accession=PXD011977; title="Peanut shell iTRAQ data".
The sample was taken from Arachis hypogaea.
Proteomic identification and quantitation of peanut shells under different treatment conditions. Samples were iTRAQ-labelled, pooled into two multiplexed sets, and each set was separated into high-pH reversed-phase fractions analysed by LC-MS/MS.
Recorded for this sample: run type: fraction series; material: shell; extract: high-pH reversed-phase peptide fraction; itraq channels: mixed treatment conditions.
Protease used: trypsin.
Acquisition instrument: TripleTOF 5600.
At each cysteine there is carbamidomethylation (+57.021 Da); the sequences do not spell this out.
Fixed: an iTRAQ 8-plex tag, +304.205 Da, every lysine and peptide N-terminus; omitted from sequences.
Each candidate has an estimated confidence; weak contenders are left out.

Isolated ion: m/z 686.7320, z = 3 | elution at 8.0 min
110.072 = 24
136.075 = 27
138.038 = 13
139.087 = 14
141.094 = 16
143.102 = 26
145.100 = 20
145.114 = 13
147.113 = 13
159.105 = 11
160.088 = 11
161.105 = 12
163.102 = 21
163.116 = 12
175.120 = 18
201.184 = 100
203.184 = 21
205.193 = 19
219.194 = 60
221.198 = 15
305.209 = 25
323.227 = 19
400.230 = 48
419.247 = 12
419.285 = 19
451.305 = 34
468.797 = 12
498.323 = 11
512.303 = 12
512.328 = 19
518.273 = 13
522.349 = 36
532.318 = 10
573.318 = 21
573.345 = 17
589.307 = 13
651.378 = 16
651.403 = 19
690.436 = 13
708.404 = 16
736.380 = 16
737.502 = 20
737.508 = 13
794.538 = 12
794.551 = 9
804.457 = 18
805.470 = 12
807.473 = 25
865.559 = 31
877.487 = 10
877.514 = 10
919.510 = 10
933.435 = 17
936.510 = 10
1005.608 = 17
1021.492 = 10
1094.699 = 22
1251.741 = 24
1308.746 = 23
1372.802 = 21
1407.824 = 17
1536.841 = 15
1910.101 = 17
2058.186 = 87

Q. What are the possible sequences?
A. KGAASVEGVEAK - 0.99

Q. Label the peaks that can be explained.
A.
305.209 → intact tag
468.797 → b4^2+
512.328 → b5^2+
522.349 → y2
651.403 → y3
737.508 → b1
794.538 → b2
804.457 → b11^2+
807.473 → y5
865.559 → b3
919.510 → y6-NH3
936.510 → y6
1005.608 → b5-H2O
1251.741 → b7
1308.746 → b8
1407.824 → b9
1536.841 → b10